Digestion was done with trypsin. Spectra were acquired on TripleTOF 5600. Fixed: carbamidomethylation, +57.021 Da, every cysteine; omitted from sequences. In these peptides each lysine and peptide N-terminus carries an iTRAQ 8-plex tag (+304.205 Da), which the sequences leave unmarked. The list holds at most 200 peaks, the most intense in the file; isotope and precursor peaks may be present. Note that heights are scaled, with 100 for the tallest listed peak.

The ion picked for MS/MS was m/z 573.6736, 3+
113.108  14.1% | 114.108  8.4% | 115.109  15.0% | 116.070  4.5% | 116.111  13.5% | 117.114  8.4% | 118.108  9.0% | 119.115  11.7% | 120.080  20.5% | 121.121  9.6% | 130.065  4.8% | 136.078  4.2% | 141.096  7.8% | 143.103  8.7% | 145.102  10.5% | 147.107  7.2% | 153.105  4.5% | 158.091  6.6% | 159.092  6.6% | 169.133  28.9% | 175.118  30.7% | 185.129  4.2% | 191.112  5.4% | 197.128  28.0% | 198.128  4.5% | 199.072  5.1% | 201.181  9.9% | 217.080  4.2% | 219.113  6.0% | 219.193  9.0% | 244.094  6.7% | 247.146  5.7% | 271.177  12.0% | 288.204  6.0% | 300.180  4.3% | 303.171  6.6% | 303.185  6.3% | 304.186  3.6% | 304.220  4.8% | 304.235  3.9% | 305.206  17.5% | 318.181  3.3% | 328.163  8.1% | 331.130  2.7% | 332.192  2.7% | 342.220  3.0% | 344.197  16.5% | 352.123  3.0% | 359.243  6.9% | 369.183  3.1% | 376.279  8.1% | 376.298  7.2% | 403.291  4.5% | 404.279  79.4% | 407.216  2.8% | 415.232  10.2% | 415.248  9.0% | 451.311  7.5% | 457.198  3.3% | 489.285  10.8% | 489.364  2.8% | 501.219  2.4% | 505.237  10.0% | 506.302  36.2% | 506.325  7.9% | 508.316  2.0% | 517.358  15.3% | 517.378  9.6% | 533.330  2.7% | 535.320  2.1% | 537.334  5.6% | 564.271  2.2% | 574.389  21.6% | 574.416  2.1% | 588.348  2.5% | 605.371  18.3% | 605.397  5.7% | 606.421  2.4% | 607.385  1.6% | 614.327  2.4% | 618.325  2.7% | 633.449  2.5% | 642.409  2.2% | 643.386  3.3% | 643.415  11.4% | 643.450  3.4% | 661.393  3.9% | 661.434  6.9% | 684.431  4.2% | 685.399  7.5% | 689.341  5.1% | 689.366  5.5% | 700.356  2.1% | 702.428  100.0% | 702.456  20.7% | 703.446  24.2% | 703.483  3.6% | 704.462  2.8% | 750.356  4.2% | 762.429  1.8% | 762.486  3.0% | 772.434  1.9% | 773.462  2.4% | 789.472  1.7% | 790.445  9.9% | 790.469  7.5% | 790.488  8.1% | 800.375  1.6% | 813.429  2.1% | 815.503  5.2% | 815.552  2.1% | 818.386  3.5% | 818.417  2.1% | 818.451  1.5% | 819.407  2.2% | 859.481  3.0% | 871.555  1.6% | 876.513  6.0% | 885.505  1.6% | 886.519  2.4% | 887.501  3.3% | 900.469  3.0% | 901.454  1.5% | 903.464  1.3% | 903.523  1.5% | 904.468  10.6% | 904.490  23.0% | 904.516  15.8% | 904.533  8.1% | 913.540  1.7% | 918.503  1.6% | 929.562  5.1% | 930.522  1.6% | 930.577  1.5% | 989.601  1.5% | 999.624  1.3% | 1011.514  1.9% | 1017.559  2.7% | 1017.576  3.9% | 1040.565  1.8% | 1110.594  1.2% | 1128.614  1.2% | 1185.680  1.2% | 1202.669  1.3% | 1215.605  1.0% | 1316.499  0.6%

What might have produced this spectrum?
VLGSENLPVFALR
Posterior probability: 0.99

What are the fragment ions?
175.118 y(1)
288.204 y(2)
359.243 y(3)
506.302 y(4)
605.371 y(5)
702.428 y(6)
815.503 y(7)
929.562 y(8)
1202.669 y(11)
404.279 b(1)
517.358 b(2)
790.469 b(5)
904.516 b(6)
1017.576 b(7)
158.091 y(1)-NH3
271.177 y(2)-NH3
342.220 y(3)-NH3
489.285 y(4)-NH3
588.348 y(5)-NH3
685.399 y(6)-NH3
1040.565 y(9)-H2O
1128.614 y(10)-NH3
643.415 b(4)-H2O
772.434 b(5)-H2O
376.279 a(1)
489.364 a(2)
169.133 int PV-CO
185.129 int AL
197.128 int PV
199.072 int SE-H2O
217.080 int SE
219.113 int FA
244.094 int EN
318.181 int VFA
344.197 int PVF
415.232 int PVFA
113.108 reporter
114.108 reporter
115.109 reporter
116.111 reporter
117.114 reporter
118.108 reporter
119.115 reporter
121.121 reporter

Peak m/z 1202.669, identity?
The ion observed at m/z 1202.669 is y(11). It represents the last 11 residues (GSENLPVFALR), charge 1+.